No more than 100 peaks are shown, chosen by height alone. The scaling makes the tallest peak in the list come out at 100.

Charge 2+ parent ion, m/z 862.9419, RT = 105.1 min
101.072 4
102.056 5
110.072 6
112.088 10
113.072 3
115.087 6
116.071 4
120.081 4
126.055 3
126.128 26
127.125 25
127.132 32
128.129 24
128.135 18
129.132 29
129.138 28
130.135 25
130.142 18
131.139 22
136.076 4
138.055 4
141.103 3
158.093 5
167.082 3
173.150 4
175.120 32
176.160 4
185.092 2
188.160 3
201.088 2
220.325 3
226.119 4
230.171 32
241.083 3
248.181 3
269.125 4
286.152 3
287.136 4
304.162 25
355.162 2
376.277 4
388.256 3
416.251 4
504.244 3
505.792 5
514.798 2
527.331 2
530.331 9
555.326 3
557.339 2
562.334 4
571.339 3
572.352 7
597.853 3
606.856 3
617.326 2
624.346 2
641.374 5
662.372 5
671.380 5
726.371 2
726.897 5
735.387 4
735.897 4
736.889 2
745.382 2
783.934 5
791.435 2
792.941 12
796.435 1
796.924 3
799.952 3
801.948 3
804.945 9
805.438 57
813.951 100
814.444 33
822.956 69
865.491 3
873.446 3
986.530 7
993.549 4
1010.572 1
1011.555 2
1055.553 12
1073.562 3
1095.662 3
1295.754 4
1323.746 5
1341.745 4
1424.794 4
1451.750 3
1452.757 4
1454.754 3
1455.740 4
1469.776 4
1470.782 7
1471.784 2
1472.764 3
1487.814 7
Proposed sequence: [TMT6plex]-WRS[Phospho]LQQLAEER, probability 99%
Elemental formula: C69[13C]4H119N21[15N]O24P
Monoisotopic mass: 1723.8610 Da
Mass error: +4.8 ppm
Bonds covered: 9 of 10
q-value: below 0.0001
Residues whose order the peaks leave open: A8-E9
Explained peaks: 175.120 is y1, 304.162 is y2, 504.244 is y4, 617.326 is y5, 745.382 is y6, 873.446 is y7, 986.530 is y8, 416.251 is b1, 572.352 is b2, 158.093 is y1-NH3, 286.152 is y2-H2O, 287.136 is y2-NH3, 1055.553 is y9-H3PO4, 555.326 is b2-NH3, 641.374 is b3-H3PO4, 1010.572 is b6-H3PO4, 505.792 is b6-H3PO4^2, 562.334 is b7-H3PO4^2, 597.853 is b8-H3PO4^2, 1323.746 is b9-H3PO4, 662.372 is b9-H3PO4^2, 726.897 is b10-H3PO4^2, 388.256 is a1, 813.951 is prec-H3PO4^2, 101.072 is Imm-Q, 102.056 is Imm-E, 112.088 is Imm-R-NH3, 230.171 is intact tag, 126.128 is tag reporter, 127.125 is tag reporter, 127.132 is tag reporter, 128.129 is tag reporter, 128.135 is tag reporter, 129.132 is tag reporter, 129.138 is tag reporter, 130.135 is tag reporter, 130.142 is tag reporter, 131.139 is tag reporter

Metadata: Source organism: Mus musculus. The sample: method: TMT labelled, phosphopeptide enrichment, LC-MS/MS. The proteins were cleaved with trypsin. Fragmentation was done with HCD.